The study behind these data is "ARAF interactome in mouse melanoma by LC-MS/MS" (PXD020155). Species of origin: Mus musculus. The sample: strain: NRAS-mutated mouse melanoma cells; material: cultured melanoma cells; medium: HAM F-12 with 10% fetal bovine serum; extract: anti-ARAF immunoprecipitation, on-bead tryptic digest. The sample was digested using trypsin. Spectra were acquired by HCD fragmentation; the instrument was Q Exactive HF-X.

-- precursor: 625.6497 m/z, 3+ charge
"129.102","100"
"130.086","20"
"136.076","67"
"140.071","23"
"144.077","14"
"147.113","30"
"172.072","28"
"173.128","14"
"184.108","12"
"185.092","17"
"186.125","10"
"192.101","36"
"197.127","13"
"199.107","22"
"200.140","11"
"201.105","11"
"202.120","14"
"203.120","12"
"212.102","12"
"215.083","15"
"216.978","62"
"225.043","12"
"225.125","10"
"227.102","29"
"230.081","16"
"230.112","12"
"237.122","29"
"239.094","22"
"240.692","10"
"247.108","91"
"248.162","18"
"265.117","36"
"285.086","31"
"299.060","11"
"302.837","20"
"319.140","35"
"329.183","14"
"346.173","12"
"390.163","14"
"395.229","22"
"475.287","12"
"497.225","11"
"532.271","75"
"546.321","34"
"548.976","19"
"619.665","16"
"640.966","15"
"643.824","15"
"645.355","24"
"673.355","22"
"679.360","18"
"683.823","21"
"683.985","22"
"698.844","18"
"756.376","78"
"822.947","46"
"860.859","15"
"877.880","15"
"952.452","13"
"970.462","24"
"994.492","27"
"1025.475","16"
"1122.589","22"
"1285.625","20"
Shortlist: {"YTVPEYKDSLHFFTK": "99%"}
PTMs: none
Formula: C90H127N19O25
Precursor mass error: +1.2 ppm
Matched intensity: 38%
Taxon: Mus musculus
Residues whose order the peaks leave open: Y1-T2, P4-Y6, D8-L10, H11-F12
Marked peaks:
* 129.102 = y1-H2O+
* 130.086 = y1-NH3+
* 136.076 = Imm-Y
* 147.113 = y1+
* 237.122 = a2+
* 247.108 = b2-H2O+
* 248.162 = y2+
* 265.117 = b2+
* 346.173 = b3-H2O+
* 390.163 = internal PEY
* 395.229 = y3+
* 679.360 = y5+
* 698.844 = y11-H2O++
* 756.376 = y12++
* 994.492 = y8+
* 1122.589 = y9+